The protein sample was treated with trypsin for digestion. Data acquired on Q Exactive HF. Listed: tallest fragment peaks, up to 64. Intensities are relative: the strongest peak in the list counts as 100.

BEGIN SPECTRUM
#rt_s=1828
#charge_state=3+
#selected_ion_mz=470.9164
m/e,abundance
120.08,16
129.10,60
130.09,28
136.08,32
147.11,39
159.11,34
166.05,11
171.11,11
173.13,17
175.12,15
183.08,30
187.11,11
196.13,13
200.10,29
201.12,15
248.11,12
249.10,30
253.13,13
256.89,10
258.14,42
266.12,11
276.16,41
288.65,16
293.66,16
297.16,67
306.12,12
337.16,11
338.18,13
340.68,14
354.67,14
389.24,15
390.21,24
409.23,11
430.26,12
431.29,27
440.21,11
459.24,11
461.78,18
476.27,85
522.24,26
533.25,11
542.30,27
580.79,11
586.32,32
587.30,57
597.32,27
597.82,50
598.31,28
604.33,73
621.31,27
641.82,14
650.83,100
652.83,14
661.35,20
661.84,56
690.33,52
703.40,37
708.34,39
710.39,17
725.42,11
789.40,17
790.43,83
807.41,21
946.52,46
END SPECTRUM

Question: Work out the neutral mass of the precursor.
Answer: Take the m/z, subtract 1.00728, multiply what remains by 3, and you get 1409.727 Da.

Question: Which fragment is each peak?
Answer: 147.11 = y1 +K; 276.16 = y2 +E; 389.24 = y3 +I; 476.27 = y4 +S; 604.33 = y5 +Q; 703.40 = y6 +V; 790.43 = y7 +S; 946.52 = y9 +GV; 542.30 = y10^2 +H; 200.10 = b2 +AQ; 522.24 = b5 +QHG; 621.31 = b6 +V; 708.34 = b7 +S; 354.67 = b7^2; 807.41 = b8 +V; 129.10 = y1-H2O; 130.09 = y1-NH3; 258.14 = y2-H2O; 586.32 = y5-H2O; 587.30 = y5-NH3; 293.66 = y5-H2O^2; 597.32 = y11-H2O^2; 597.82 = y11-NH3^2; 661.35 = y12-H2O^2; 661.84 = y12-NH3^2; 183.08 = b2-NH3; 690.33 = b7-H2O; 789.40 = b8-H2O; 159.11 = VS-CO internal; 173.13 = SI-CO internal; 187.11 = VS internal; 201.12 = SI internal; 266.12 = QH internal

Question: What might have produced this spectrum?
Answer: AQQHGVSVQSIEK
Match confidence: 0.99